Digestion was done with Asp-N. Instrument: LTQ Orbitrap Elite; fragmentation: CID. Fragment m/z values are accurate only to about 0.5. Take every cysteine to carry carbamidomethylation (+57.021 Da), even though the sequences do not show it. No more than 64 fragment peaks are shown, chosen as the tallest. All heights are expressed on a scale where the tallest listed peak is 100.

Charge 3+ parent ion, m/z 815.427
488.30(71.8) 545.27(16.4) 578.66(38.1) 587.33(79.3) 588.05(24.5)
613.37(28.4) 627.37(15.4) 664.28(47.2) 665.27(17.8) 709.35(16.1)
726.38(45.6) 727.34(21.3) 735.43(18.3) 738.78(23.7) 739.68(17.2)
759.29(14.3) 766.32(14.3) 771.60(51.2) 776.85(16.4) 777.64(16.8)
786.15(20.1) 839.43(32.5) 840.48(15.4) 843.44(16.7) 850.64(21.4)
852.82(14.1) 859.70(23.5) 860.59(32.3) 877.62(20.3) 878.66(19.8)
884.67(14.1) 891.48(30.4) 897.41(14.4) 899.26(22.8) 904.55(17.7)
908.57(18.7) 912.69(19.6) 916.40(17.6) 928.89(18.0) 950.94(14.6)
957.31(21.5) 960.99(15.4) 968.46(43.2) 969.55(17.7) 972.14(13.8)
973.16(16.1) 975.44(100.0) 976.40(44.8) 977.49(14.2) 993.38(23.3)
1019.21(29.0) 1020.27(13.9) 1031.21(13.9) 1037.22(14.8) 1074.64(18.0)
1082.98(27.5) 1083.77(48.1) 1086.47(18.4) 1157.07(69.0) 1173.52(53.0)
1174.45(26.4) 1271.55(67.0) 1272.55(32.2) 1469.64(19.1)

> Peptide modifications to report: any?
No reportable modification.

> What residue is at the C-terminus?
Asparagine, i.e. N.

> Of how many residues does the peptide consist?
21 residues long.

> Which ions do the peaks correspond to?
m/z 975.44: y8
m/z 587.33: y10++
m/z 488.30: y8++
m/z 1157.07: b20++
m/z 1271.55: b11
m/z 1173.52: y10
m/z 771.60: b20+++
m/z 664.28: y5
m/z 726.38: b6
m/z 976.40: y8 isotope
m/z 968.46: b8
m/z 839.43: b7
m/z 1272.55: b11 isotope
m/z 1019.21: b18++
m/z 613.37: b5
m/z 1082.98: b19++
m/z 1174.45: y10 isotope
m/z 738.78: y13++
m/z 727.34: b6 isotope
m/z 1469.64: b13
m/z 735.43: b13++
m/z 665.27: y5 isotope
m/z 969.55: b8 isotope
m/z 916.40: y16++
m/z 709.35: b6-NH3
m/z 973.16: y17++
m/z 627.37: b11-H2O++
m/z 840.48: b7 isotope
m/z 1037.22: y18++

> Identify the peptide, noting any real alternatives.
DKQQLLLESSEPTPTIKQQFN
Confidence in the match: 0.99
Other possibilities: none

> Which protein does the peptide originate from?
Uncharacterized J domain-containing protein C4H3.01 (SPAC4H3.01, Q10209), residues 128 to 148.

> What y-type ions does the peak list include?
y5, y8, y10, y13, y16, y17 and y18.

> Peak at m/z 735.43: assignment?
Identity of m/z 735.43: b13++ - the first 13 residues (DKQQLLLESSEPT), charge 2+.